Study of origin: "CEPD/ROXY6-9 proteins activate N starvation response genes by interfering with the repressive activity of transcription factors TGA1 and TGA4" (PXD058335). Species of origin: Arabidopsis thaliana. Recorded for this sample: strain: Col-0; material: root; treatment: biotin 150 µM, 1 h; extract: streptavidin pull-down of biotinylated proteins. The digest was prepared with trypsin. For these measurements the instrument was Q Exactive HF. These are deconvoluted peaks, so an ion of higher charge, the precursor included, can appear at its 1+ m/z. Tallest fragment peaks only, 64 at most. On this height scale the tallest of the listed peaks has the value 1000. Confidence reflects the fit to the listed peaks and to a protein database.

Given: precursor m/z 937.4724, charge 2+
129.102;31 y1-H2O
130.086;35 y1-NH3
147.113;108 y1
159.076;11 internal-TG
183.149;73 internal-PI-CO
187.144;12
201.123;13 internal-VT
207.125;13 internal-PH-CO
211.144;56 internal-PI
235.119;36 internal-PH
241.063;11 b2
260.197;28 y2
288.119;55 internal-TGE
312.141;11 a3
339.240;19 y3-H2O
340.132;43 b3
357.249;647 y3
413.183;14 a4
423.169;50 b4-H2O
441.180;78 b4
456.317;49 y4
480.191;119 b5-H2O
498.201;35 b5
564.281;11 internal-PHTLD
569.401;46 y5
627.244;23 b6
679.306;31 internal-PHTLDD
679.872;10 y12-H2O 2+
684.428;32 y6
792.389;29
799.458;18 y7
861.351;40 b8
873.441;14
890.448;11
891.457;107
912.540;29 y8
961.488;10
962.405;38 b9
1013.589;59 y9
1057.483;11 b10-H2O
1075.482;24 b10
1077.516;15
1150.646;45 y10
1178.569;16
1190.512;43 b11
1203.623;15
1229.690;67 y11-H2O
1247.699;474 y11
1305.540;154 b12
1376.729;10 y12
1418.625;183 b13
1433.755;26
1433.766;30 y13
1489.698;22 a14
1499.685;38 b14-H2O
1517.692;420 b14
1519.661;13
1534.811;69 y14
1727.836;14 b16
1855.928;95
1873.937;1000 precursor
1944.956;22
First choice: C[Pyro-carbamidomethyl]PVTGEPHTLDDIVPIK - 75%